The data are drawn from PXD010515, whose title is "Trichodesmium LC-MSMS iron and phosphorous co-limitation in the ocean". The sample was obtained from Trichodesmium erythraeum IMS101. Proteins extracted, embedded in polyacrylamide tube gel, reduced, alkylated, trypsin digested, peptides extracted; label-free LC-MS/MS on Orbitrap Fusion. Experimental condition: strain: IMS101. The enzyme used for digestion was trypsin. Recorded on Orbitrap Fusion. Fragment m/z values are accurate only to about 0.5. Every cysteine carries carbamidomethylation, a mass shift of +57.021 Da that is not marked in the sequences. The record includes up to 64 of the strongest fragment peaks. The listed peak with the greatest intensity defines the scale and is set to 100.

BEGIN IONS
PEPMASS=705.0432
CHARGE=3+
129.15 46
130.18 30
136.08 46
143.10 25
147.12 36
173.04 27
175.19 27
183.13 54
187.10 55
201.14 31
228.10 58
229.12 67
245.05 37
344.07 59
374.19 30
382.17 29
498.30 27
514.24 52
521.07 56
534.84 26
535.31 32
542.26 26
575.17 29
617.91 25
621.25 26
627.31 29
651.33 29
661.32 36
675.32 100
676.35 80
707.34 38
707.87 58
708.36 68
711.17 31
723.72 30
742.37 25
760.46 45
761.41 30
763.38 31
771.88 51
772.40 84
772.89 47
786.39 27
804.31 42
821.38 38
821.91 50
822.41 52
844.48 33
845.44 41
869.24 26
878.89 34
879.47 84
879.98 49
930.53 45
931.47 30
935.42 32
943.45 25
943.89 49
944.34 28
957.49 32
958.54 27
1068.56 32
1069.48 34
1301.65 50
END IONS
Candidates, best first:
- EVITLAADLGQGDELEGVRK | good
Modifications: none; Precursor mass error: +0.7 ppm; Backbone bonds with an ion: 7 of 19; Observed mass: 2112.108 Da; Order not shown by the fragments: E1-V2, I3-A6, L9-E14, E16-R19
Matched peaks: 147.12: y1; 651.33: y12++; 708.36: y13++; 943.45: y18++; 229.12: b2; 627.31: b6; 707.34: b14++; 763.38: b15++; 129.15: y1-H2O; 201.14: a2